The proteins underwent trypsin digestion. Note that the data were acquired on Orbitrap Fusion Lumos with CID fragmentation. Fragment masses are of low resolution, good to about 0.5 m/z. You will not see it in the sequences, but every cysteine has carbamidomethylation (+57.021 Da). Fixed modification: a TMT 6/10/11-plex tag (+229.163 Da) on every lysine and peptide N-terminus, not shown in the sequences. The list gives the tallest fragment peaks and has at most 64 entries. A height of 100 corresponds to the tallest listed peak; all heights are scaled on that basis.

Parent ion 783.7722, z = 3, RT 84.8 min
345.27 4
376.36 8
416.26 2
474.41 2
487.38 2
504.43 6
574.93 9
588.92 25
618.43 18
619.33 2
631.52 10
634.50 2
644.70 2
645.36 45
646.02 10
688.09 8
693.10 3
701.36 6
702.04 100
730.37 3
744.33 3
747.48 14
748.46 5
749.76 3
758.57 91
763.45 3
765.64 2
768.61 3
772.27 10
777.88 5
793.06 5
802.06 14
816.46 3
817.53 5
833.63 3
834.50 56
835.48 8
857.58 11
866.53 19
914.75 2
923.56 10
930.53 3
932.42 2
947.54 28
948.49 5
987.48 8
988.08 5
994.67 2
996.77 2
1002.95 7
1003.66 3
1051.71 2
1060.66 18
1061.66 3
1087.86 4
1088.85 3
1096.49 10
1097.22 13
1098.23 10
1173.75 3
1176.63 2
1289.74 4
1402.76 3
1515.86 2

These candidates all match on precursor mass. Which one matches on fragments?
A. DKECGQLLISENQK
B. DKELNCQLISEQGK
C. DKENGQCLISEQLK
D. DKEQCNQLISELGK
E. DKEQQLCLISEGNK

A, which is DKECGQLLISENQK. The b and y ion matches total 24 for A, 10 for B, 12 for C, 6 for D and 11 for E.

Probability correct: 99%
What each peak is: 345.27 = b1+ | 376.36 = y1+ | 416.26 = b3++ | 474.41 = y6++ | 487.38 = y2-NH3+ | 504.43 = y2+ | 588.92 = b6++ | 618.43 = y3+ | 619.33 = y3+ 13C | 645.36 = b7++ | 702.04 = b8++ | 747.48 = y4+ | 748.46 = y4+ 13C | 758.57 = b9++ | 793.06 = b10-H2O++ | 802.06 = b10++ | 816.46 = y5-H2O+ | 817.53 = y5-NH3+ | 834.50 = y5+ | 835.48 = y5+ 13C | 857.58 = b11-H2O++ | 866.53 = b11++ | 923.56 = b12++ | 930.53 = y6-NH3+ | 947.54 = y6+ | 948.49 = y6+ 13C | 987.48 = b13++ | 1060.66 = y7+ | 1061.66 = y7+ 13C | 1173.75 = y8+ | 1176.63 = b6+ | 1289.74 = b7+ | 1402.76 = b8+ | 1515.86 = b9+